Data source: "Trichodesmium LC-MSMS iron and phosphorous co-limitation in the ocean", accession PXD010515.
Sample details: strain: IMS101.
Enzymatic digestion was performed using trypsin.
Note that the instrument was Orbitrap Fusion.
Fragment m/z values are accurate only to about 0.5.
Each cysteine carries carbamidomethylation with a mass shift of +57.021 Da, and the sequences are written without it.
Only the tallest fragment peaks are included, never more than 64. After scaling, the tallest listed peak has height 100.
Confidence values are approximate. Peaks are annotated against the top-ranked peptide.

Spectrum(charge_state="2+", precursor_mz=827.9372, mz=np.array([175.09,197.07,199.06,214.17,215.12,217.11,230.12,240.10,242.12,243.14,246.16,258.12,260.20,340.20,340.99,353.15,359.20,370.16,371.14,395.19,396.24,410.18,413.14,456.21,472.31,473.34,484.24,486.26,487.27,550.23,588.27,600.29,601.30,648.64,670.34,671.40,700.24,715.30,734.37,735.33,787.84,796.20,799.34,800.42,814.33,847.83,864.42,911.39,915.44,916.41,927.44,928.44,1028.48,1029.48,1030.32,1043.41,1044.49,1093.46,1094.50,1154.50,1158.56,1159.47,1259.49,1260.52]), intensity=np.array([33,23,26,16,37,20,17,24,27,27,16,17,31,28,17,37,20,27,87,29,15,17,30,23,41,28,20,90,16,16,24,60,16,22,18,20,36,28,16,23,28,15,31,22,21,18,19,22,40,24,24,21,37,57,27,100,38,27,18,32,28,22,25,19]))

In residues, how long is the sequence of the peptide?
Number of residues: 15.

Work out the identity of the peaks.
| m/z | ion |
|---|---|
| 215.12 | a_2 |
| 242.12 | y_2-18 |
| 243.14 | b_2 |
| 260.20 | y_2 |
| 353.15 | b_3-18 |
| 371.14 | b_3 |
| 456.21 | a_4 |
| 484.24 | b_4 |
| 486.26 | y_4 |
| 487.27 | y_4 isotope |
| 600.29 | y_5 |
| 601.30 | y_5 isotope |
| 715.30 | y_6 |
| 915.44 | y_8 |
| 916.41 | y_8 isotope |
| 1043.41 | y_10 |
| 1044.49 | y_10 isotope |
| 1154.50 | y_11-17 |

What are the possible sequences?
1. LEQLQGASLDNPEIK, probability 99%

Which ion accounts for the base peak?
m/z 1043.41 is labelled y_10, which refers to the last 10 residues (GASLDNPEIK), charge 1+.

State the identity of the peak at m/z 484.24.
m/z 484.24 = b_4; the first 4 residues (LEQL), charge 1+.